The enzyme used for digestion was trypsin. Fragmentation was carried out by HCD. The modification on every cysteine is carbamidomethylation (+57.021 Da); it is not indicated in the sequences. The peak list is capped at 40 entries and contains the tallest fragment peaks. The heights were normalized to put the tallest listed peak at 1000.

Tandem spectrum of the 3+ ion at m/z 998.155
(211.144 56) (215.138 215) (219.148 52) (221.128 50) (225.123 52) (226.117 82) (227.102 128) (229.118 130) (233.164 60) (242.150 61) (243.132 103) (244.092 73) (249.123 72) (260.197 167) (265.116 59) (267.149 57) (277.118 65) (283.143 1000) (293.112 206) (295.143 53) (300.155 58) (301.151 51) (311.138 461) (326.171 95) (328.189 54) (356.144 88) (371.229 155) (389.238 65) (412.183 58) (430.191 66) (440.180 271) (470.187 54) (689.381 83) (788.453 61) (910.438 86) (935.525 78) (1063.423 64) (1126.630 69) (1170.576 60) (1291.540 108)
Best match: FYEITPEENSQLQDLDIFVNSVEIK + a sodium ion in place of a proton (+21.982 Da) (site open) [0.40]
Neutral mass: 2991.443 Da
Peaks accounted for:
* 283.143 = a2
* 311.138 = b2
* 440.180 = b3
* 215.138 = int. IT
* 293.112 = int. YE
* 260.197 = y2
* 371.229 = y3-H2O
* 229.118 = int. LD
* 227.102 = int. PE
* 243.132 = int. EI
* 356.144 = int. PEE
* 689.381 = y6
* 935.525 = y8
* 244.092 = int. EN
* 430.191 = int. NSVE
* 389.238 = y3
* 788.453 = y7
* 242.150 = int. QL
* 265.116 = int. YE-CO
* 412.183 = a3
* 470.187 = int. PEEN
* 225.123 = int. EI-H2O
* 301.151 = int. VNS